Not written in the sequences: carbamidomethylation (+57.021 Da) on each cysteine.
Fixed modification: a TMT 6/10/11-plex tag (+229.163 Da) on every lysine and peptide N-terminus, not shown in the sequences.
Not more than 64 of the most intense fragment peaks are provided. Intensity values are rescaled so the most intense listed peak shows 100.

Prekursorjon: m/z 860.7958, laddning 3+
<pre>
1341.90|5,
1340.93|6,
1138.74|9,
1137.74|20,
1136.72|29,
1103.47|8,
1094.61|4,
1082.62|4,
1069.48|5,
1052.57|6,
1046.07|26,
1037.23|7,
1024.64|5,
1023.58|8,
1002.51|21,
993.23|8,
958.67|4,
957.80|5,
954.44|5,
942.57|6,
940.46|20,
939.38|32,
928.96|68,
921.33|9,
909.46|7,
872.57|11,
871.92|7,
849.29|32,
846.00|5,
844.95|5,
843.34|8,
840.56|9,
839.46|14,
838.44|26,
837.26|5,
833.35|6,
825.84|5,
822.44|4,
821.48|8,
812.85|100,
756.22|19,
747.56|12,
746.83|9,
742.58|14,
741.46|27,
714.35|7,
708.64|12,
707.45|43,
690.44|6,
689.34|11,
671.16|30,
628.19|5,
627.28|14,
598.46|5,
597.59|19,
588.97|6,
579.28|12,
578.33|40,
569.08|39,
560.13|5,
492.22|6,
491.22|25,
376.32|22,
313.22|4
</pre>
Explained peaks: 812.85: b14-H2O 2+, 707.45: y4, 578.33: y3, 569.08: b9 2+, 939.38: y6, 671.16: b11 2+, 1136.72: b9, 741.46: b5, 838.44: y5 or b6, 491.22: y2, 376.32: y1, 1002.51: b17 2+, 940.46: y6 iso1, 1137.74: b9 iso1, 597.59: b10 2+, 756.22: b13-H2O 2+, 742.58: b5 iso1, 627.28: b4, 708.64: y4 iso1, 579.28: y3 iso1, 689.34: y4-H2O, 921.33: y6-H2O, 1023.58: b8, 993.23: b17-H2O 2+, 909.46: b7, 492.22: y2 iso1, 1052.57: y7, 1340.93: b11, 1024.64: b8 iso1, 1341.90: b11 iso1, 628.19: b4 iso1
Peptide candidates:
  NLGINPANIGFSTLTMESDK (high)
Molecular formula: C107[13C]8H188N26[15N]2O36S; Mass error: -0.6 ppm; Explained intensity: 66%; Bond coverage: 13 of 19; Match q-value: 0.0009; Termini: one end was not made by the enzyme

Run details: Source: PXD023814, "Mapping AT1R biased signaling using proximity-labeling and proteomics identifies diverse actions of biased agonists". The sample analysed here came from Homo sapiens. Conditions of this sample: material: cells (streptavidin-enriched proximity-labeled proteins); genotype: doxycycline-inducible AT1R-APEX overexpression; extract: biotin-streptavidin enrichment; method: TMT multiplexed labeling, Orbitrap. Enzymatic digestion was performed using trypsin. How were the ions fragmented? By CID. Fragments were measured at unit resolution, so match them within 0.5 m/z.